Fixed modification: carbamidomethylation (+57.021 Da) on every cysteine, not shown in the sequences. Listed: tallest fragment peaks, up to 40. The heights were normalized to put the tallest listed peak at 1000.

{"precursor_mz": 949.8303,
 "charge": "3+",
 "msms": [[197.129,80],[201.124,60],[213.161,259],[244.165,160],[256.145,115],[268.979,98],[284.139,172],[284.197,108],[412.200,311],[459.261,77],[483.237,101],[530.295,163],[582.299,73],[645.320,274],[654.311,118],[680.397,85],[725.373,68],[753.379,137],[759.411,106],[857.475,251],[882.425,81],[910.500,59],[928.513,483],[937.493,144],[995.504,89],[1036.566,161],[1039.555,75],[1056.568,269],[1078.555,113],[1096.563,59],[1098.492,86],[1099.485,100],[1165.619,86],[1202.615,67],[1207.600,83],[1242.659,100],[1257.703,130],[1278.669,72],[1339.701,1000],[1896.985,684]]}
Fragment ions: 244.165 (y2 +PK), 459.261 (y5 +GGT), 530.295 (y6 +A), 645.320 (y7 +D), 857.475 (y9 +VI), 928.513 (y10 +A), 1056.568 (y11 +Q), 1242.659 (y12 +W), 1339.701 (y13 +P), 213.161 (b2 +LV), 284.197 (b3 +A), 680.397 (b7), 937.493 (b9 +EQ), 1036.566 (b10 +V), 1165.619 (b11 +E), 910.500 (y10-18), 1039.555 (y11-17), 256.145 (int(PW-28)), 284.139 (int(PW)), 412.200 (int(PWQ)), 483.237 (int(PWQA)), 582.299 (int(PWQAV)), 654.311 (int(PEGIEQ))
Rank 1: LVAPEGIEQVELTEPWQAVIDAGGTPK, confident
Formula: C128H203N31O42
Intensity explained: 69%
From protein: Cysteine protease YraA (yraA1, A0ABY3YVX8)
Protein positions: 6-32
Species: Streptomyces rimosus
Observed mass: 2846.469 Da

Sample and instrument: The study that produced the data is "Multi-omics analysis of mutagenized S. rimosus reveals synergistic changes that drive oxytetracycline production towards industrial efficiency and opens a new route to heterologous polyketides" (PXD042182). Sample: Streptomyces rimosus subsp. rimosus. Digestion protease: trypsin. The instrument in this experiment was Q Exactive HF. Where isotope peaks gave a fragment's charge, it was converted to its singly charged m/z.